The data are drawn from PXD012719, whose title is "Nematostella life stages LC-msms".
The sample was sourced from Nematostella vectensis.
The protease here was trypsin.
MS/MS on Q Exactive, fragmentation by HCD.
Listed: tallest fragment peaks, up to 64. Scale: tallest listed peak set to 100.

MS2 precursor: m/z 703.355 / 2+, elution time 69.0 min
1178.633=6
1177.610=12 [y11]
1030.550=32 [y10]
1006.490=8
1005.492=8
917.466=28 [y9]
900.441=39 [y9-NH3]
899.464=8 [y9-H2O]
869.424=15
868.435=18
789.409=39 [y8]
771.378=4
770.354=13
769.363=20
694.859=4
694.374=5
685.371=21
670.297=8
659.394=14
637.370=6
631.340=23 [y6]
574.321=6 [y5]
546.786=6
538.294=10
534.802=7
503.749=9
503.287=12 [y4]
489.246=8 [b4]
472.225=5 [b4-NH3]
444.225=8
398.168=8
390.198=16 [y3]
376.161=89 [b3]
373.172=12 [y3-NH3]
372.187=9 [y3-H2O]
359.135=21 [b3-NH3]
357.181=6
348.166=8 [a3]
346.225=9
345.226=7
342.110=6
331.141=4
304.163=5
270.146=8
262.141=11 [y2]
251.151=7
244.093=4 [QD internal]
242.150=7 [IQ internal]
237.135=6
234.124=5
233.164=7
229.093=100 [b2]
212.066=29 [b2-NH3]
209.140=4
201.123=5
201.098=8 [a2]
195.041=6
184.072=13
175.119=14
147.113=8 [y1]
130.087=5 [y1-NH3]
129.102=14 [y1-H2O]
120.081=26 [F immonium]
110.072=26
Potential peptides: {"NNFIQSAGAIQDK": "99%"}
Mods: none
Calculated monoisotopic mass: 1404.6997 Da
Share of listed intensity explained: 63%
Neutral mass: 1404.695 Da